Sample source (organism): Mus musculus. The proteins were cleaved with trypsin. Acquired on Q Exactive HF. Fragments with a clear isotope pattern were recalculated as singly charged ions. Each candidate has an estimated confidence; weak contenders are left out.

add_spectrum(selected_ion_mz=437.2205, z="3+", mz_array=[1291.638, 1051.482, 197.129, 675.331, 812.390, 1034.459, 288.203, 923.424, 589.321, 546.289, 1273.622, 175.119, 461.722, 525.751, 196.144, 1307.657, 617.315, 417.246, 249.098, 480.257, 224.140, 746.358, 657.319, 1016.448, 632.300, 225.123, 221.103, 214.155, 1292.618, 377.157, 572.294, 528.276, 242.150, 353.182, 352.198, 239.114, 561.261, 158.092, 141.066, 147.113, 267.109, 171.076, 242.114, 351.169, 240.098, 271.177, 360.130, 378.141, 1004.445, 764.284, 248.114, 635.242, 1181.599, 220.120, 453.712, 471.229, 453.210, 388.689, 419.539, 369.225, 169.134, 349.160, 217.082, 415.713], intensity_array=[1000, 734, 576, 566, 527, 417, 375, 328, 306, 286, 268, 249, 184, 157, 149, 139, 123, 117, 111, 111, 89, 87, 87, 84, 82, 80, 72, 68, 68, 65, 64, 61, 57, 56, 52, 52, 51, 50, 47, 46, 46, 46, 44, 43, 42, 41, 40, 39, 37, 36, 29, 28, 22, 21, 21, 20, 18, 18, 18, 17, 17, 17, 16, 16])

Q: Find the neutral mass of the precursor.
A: Result 1308.640 Da; calc: (m/z − 1.00728) × 3.

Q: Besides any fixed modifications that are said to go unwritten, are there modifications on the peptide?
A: No, none to report.

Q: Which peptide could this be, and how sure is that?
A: {"QLQQHEEELR": 0.99}

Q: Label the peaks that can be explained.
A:
158.092,y1-NH3
175.119,y1
214.155,a2
224.140,b2-H2O
225.123,b2-NH3
239.114,int(HE-CO)
242.150,b2
249.098,int(HE-H2O)
267.109,int(HE)
271.177,y2-NH3
288.203,y2
352.198,b3-H2O
353.182,b3-NH3
417.246,y3
461.722,y7-H2O 2+
480.257,b4-H2O
525.751,y8-H2O 2+
528.276,y4-H2O
546.289,y4
617.315,b5-H2O
657.319,y5-H2O
675.331,y5
746.358,b6-H2O
812.390,y6
923.424,y7-NH3
1004.445,b8-H2O
1051.482,y8-NH3
1181.599,y9

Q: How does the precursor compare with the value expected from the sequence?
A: The calculated m/z is 437.2214, so the error is -1.9 ppm.